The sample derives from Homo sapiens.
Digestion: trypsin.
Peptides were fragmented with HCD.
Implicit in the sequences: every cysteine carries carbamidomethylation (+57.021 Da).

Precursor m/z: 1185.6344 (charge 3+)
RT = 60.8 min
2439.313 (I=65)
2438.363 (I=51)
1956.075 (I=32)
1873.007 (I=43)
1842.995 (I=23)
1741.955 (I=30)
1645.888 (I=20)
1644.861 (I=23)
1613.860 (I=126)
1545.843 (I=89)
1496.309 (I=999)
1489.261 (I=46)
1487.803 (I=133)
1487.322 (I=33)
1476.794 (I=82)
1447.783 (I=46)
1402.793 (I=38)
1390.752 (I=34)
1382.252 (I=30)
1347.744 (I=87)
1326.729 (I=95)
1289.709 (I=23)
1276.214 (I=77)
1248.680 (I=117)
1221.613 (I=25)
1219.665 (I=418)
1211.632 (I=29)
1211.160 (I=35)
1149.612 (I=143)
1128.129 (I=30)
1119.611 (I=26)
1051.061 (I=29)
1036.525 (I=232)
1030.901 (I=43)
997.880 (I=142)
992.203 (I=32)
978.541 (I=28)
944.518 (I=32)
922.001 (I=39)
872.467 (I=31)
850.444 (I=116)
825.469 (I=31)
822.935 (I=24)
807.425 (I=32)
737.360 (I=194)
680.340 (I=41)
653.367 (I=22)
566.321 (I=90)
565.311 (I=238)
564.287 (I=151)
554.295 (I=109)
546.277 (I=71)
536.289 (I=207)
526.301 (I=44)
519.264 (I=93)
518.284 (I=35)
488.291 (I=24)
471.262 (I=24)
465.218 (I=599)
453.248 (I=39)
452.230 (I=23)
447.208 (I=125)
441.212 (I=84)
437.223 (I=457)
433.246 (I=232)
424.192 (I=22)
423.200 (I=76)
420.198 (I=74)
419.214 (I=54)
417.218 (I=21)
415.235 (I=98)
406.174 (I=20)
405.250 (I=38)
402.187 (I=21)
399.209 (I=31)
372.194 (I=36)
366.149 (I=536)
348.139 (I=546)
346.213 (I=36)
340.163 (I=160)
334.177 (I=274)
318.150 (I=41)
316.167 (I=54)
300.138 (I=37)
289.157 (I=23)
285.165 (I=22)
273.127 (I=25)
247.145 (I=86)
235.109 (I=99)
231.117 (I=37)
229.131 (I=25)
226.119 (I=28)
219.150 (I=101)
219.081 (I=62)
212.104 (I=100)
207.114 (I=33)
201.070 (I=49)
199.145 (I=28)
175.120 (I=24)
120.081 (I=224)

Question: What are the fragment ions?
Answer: imm F = 120.081, y1 = 175.120, internal-VV = 199.145, b2-H2O = 201.070, internal-SF-CO = 207.114, internal-PN = 212.104, b2 = 219.081, internal-FV-CO = 219.150, internal-PQ = 226.119, internal-SF = 235.109, internal-FV = 247.145, internal-SFV-H2O = 316.167, internal-SFV = 334.177, internal-PNQ = 340.163, internal-FVV = 346.213, b3-H2O = 348.139, b3 = 366.149, y7-NH3++ = 417.218, internal-SFVV = 433.246, a4 = 437.223, internal-PNQT = 441.212, b4-H2O = 447.208, y3 = 452.230, internal-PQLN = 453.248, b4 = 465.218, a5 = 536.289, b5-H2O = 546.277, internal-PNQTL = 554.295, b5 = 564.287, y4 = 565.311, y5 = 680.340, y6 = 737.360, y13++ = 807.425, y7 = 850.444, y8 = 1036.525, y9 = 1149.612, y20-NH3++ = 1211.160, y20++ = 1219.665, y10 = 1248.680, y21++ = 1276.214, y22++ = 1326.729, y11 = 1347.744, y23-NH3++ = 1382.252, y23++ = 1390.752, y24++ = 1447.783, y12 = 1476.794, y25-H2O++ = 1487.322, y25-NH3++ = 1487.803, y25++ = 1496.309, y26++ = 1545.843, y13 = 1613.860, y14 = 1741.955, y15 = 1873.007

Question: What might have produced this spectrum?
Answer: MSFVVPNQTLPQLNIMKHEVVIWLGDLNYR (confidence 0.99)

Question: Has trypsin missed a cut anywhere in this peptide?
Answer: Missed sites: 1, after K17.

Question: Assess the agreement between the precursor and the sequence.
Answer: Since the calculated m/z is 1185.6265, the error works out to +6.6 ppm.

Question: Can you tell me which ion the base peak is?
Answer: For m/z 1496.309, the assignment is y25++: the last 25 residues (PNQTLPQLNIMKHEVVIWLGDLNYR), charge 2+.